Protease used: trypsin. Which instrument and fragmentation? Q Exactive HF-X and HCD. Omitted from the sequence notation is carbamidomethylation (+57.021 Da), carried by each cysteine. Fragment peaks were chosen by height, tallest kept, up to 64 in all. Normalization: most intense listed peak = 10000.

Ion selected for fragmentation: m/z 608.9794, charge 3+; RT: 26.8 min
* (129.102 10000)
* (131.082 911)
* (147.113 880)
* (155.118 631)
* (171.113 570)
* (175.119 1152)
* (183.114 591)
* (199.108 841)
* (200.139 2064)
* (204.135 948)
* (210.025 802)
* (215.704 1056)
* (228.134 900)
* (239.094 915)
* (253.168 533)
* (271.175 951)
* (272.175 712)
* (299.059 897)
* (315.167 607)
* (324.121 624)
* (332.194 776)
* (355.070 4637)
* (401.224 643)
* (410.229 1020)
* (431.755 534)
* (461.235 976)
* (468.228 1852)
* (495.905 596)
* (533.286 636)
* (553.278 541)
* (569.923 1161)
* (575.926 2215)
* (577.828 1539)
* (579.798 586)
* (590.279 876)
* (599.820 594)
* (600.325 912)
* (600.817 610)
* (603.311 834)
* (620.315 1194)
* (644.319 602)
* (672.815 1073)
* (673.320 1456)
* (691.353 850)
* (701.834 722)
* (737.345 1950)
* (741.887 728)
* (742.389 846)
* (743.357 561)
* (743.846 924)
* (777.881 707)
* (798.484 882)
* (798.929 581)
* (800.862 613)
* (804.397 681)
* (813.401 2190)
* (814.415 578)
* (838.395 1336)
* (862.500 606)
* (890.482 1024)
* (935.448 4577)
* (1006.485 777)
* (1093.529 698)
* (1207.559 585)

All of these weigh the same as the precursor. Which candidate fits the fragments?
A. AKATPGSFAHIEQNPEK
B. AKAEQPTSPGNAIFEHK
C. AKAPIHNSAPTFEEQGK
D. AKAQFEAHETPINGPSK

Candidate C.

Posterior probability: 0.99
Fragment ions: 129.102 is y1-H2O; 935.448 is y8; 813.401 is y15²⁺; 200.139 is b2; 737.345 is y6; 468.228 is y8²⁺; 673.320 is y12²⁺+i; 838.395 is y7; 620.315 is int(PIHNSA); 672.815 is y12²⁺; 890.482 is b9; 410.229 is b8²⁺; 461.235 is y4; 271.175 is b3; 204.135 is y2; 147.113 is y1; 590.279 is y5; 603.311 is p-NH3³⁺; 1006.485 is y9; 332.194 is y3; 777.881 is y14²⁺; 804.397 is y15-H2O²⁺; 401.224 is b8-H2O²⁺; 315.167 is y3-NH3; 183.114 is b2-NH3; 1207.559 is y11; 253.168 is b3-H2O